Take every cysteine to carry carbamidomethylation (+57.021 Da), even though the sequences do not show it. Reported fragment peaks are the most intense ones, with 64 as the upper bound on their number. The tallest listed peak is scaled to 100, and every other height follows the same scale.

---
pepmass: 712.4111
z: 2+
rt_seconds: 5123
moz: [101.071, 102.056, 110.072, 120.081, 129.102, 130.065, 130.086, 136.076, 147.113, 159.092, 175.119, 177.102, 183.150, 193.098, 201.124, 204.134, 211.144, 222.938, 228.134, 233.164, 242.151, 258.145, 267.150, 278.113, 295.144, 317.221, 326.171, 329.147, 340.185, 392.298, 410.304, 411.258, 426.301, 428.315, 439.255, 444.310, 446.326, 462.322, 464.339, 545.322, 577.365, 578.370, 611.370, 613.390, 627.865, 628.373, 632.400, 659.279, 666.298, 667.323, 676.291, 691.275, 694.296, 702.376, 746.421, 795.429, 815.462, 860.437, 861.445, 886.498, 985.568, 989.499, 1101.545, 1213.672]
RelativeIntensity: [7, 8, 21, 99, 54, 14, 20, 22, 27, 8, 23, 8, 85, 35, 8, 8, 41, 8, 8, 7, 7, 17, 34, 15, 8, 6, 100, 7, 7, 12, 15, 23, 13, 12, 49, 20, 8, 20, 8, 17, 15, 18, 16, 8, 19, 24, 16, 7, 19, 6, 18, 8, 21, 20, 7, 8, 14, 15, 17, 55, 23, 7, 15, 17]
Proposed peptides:
* PLDLVALAEQVQK, probability 99%
Elemental formula: C64H110N16O20 | Monoisotopic mass: 1422.8082 Da | Error: -0.4 ppm | Share of listed intensity explained: 43% | Organism: Homo sapiens | Precursor neutral mass: 1422.808 Da
Fragment assignments: b3 = 326.171; a2 = 183.150; y8 = 886.498; y1-H2O = 129.102; b4 = 439.255; b2 = 211.144; y1 = 147.113; a4 = 411.258; y9 = 985.568; y6 = 702.376; y1-NH3 = 130.086; y2-NH3 = 258.145; y11 = 1213.672; y7 = 815.462; imm E = 102.056; imm Q = 101.071; internal AEQ = 329.147

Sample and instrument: Source organism: Homo sapiens. Sample conditions: material: liver tissue; method: LC-MS/MS, Q Exactive HF. The peptide ions were fragmented by HCD.